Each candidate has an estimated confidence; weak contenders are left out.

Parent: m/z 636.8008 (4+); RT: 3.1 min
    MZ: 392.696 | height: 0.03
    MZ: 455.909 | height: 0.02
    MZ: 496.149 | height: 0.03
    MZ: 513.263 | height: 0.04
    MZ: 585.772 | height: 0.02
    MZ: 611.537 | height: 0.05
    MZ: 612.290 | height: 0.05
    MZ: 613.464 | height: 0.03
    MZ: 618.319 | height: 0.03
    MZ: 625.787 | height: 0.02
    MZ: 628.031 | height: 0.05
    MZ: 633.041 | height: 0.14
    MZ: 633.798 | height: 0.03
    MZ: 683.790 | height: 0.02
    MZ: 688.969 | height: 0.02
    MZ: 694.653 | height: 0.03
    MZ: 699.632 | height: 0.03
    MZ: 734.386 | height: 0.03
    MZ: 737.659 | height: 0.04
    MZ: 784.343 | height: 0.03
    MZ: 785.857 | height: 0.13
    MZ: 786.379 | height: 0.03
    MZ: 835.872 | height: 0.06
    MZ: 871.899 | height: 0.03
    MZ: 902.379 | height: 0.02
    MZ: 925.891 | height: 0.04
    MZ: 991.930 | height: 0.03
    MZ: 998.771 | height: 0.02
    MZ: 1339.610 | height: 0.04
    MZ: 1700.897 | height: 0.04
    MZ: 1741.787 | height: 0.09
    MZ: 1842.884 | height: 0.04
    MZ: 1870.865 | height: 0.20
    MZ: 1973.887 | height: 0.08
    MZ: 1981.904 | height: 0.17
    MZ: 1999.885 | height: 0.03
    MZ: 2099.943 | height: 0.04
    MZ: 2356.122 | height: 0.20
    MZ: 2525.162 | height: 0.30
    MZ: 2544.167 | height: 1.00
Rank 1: TSKQTQEATNDQNRGTETHGQGR (confidence 0.90)
Modifications: none
Calculated mass: 2543.1709 Da
Mass error: +1.3 ppm
Explained intensity: 29%
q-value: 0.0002
Protein match: Cornulin (CRNN, Q9UBG3)
Taxon: Homo sapiens
Peak identities:
* 392.70 = y7++
* 611.54 = y22++++
* 835.87 = y15++
* 871.90 = b16-H2O++
* 1741.79 = y16
* 1870.87 = y17
* 1973.89 = b18-NH3
* 1981.90 = y18-NH3
* 2099.94 = y19
* 2356.12 = y21

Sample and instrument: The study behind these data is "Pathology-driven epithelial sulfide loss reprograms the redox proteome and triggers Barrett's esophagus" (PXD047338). Sample origin: Homo sapiens. Conditions of this sample: material: esophageal biopsy. Proteolytic enzyme: trypsin. The instrument in this experiment was timsTOF Pro 2.